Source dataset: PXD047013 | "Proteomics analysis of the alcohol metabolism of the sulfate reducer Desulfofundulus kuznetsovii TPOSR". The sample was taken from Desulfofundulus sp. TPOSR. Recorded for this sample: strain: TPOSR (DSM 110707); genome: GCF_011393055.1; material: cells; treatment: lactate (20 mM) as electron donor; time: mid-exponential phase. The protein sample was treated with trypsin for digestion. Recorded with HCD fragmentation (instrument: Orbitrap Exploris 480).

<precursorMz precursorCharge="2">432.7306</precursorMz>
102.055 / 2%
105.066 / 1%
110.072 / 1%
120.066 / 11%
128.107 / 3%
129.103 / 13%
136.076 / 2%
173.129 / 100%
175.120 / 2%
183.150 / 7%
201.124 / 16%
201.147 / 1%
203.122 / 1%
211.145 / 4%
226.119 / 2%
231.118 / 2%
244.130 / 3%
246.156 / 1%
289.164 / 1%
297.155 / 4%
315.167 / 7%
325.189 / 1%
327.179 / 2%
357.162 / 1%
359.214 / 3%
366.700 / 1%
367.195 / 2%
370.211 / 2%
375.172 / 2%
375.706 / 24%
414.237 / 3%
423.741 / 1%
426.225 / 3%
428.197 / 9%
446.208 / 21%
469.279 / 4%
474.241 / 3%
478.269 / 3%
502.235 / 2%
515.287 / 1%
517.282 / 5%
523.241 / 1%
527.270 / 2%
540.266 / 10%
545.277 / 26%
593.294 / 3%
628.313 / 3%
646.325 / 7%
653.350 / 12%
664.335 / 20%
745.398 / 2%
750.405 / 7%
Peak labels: 120.066 -> y1 +T, 478.269 -> y4 +KMV, 593.294 -> y5 +D, 297.155 -> y5++, 664.335 -> y6 +A, 201.124 -> b2 +SI, 515.287 -> b5 +ADK, 646.325 -> b6 +M, 745.398 -> b7 +V, 102.055 -> y1-H2O, 628.313 -> b6-H2O, 173.129 -> a2, 203.122 -> internal-MV-CO, 231.118 -> internal-MV, 244.130 -> internal-DK, 315.167 -> internal-ADK, 359.214 -> internal-KMV, 375.172 -> internal-DKM, 446.208 -> internal-ADKM, 474.241 -> internal-DKMV
Match: SIADKMVT
Confidence in the match: 99%
Modifications: none; Calculated monoisotopic mass: 863.4423 Da; Intensity explained: 58%; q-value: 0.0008; Cleavage: one end was not made by the enzyme